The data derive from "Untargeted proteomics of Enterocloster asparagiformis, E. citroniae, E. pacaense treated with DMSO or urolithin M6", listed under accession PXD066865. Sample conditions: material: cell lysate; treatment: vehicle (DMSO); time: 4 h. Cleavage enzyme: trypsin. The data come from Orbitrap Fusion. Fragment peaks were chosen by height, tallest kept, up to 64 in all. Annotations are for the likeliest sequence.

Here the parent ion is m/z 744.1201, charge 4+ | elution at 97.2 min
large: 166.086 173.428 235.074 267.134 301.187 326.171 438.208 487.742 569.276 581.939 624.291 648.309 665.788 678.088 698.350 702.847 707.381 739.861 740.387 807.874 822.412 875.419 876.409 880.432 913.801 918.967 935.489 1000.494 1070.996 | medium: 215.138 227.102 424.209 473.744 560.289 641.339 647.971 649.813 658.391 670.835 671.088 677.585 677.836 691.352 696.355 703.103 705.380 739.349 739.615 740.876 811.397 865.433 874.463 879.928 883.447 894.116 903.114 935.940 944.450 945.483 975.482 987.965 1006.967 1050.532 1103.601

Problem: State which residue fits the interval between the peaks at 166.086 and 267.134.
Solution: gap=101.048; residue=threonine (T); residue mass=101.048

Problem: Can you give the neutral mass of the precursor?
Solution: 2972.451 Da; that is (m/z − 1.00728) times 4.

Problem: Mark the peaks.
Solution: y1 = 166.086, int LT = 215.138, int PE = 227.102, b2 = 235.074, y2 = 267.134, int PEV = 326.171, b7^2 = 438.208, b8^2 = 487.742, b9^2 = 569.276, b16^3 = 624.291, b17^3 = 647.971, b17^3 M+1 = 648.309, y6 = 705.380, b13^2 = 739.349, precursor-18^4 = 739.615, precursor-17^4 = 739.861, y13-17^2 = 740.387, b14^2 = 807.874, b7 = 875.419, y16^2 = 883.447, b24^3 = 903.114, y24^3 = 913.801, y17^2 = 918.967, b16^2 = 935.940, y18^2 = 1000.494, b18^2 = 1006.967, b19^2 = 1070.996, y10 = 1103.601

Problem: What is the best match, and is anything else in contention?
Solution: SM(+15.99)FDKLHVYAGPDHQQAAQKPEVLTF
Confidence: 0.99
Competing matches: none

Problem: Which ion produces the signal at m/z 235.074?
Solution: m/z 235.074 is b2: the first 2 residues (SM), charge 1+.